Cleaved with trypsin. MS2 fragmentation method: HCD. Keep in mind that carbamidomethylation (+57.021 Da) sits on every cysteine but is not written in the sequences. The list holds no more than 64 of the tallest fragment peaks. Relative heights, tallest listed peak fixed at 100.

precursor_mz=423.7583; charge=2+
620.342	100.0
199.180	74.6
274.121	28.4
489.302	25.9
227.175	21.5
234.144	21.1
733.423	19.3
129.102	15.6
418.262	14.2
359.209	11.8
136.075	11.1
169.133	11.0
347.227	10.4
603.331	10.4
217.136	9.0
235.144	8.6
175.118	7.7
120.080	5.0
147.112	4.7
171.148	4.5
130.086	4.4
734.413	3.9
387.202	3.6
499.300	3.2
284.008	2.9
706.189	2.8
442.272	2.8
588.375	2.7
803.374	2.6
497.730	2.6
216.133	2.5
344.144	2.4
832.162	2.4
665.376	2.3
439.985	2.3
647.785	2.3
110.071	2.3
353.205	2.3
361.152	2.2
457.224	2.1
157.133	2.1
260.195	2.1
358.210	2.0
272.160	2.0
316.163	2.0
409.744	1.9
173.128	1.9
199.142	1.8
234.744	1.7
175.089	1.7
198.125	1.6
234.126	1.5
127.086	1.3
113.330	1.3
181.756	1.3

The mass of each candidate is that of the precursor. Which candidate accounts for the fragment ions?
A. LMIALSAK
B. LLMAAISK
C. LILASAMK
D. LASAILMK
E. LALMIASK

Answer: B (LLMAAISK). How many b and y ions match? 5 for A, 9 for B, 4 for C, 3 for D and 4 for E.

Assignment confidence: firm, 99%
Fragment annotation: 129.102 y1-H2O, 130.086 y1-NH3, 147.112 y1, 199.180 a2, 216.133 y2-H2O, 227.175 b2, 234.144 y2, 272.160 int(AIS), 274.121 int(MAA), 347.227 y3, 358.210 b3, 387.202 int(LMAA), 418.262 y4, 489.302 y5, 620.342 y6, 733.423 y7